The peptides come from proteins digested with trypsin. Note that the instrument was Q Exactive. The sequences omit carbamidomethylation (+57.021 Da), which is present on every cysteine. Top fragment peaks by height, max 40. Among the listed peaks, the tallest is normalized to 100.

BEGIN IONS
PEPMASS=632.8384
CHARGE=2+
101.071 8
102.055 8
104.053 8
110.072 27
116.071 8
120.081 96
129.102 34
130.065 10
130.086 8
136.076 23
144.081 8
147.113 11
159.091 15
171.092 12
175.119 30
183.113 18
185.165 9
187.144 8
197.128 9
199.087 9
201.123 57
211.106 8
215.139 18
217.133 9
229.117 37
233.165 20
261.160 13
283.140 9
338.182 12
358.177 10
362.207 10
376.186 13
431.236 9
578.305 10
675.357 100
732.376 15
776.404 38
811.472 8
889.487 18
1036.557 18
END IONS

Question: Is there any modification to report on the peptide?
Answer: No, none to report.

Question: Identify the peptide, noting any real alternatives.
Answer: EVFLTPFANAR
Probability correct: 99%

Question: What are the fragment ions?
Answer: y1 (175.119); y4 (431.236); y5 (578.305); y6 (675.357); y6++ (338.182); y7 (776.404); y8 (889.487); y9 (1036.557); b2 (229.117); b3 (376.186); b2-H2O (211.106); b3-H2O (358.177); a1 (102.055); a2 (201.123); int. LT-CO (187.144); int. LT-H2O (197.128); int. LT (215.139); int. FL-CO (233.165); int. FL (261.160); int. FLT (362.207); Imm-F (120.081)

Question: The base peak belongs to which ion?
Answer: The peak at m/z 675.357 is y6: the last 6 residues (PFANAR), charge 1+.

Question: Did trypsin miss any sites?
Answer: Missed sites: 0.